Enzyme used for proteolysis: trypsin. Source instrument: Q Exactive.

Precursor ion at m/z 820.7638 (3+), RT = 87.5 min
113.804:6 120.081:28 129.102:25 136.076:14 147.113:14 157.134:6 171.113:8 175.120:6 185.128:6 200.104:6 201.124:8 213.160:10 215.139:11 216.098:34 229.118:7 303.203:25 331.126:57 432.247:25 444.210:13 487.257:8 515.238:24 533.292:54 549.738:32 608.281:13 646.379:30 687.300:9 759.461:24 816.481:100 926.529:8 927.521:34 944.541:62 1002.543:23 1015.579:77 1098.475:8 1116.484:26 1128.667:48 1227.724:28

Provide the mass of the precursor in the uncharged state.
The expression (m/z − 1.00728) × 3 evaluates to 2459.270 Da.

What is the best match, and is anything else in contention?
TNDLAGDGTTTSVVLAQGLITEGVK
Est. probability: 0.99
Lower-ranked matches: -

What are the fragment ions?
m/z 129.102: y_1-H2O
m/z 147.113: y_1
m/z 157.134: LA-CO internal
m/z 171.113: GL internal
m/z 185.128: LA internal
m/z 200.104: AQ internal
m/z 201.124: DL-CO internal
m/z 213.160: VL internal
m/z 215.139: IT internal
m/z 216.098: b_2
m/z 229.118: DL internal
m/z 303.203: y_3
m/z 331.126: b_3
m/z 432.247: y_4
m/z 444.210: b_4
m/z 533.292: y_5
m/z 646.379: y_6
m/z 687.300: b_7
m/z 759.461: y_7
m/z 816.481: y_8
m/z 926.529: y_9-H2O
m/z 927.521: y_9-NH3
m/z 944.541: y_9
m/z 1015.579: y_10
m/z 1116.484: b_12-H2O
m/z 1128.667: y_11
m/z 1227.724: y_12

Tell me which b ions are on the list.
b2, b3, b4 and b7.

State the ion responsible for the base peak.
m/z 816.481 is assigned as y_8, that is, the last 8 residues (GLITEGVK), charge 1+.